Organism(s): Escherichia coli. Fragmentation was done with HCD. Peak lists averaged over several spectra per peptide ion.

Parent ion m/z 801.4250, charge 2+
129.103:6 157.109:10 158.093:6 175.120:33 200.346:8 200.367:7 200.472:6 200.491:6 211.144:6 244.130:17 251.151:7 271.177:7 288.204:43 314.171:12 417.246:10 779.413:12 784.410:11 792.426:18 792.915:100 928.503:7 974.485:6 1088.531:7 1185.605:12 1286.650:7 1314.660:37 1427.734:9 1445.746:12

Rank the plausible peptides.
RMLINATQQEELR
Confidence: high, 99%

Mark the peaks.
157.109 y1-H2O; 158.093 y1-NH3; 175.120 y1; 271.177 y2-NH3; 288.204 y2; 417.246 y3; 792.426 precursor-H2O++; 792.915 precursor-NH3++; 928.503 b8; 974.485 y8; 1088.531 y9; 1185.605 b10; 1286.650 a11; 1314.660 b11; 1427.734 b12; 1445.746 y12

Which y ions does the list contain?
y1, y2, y3, y8, y9 and y12.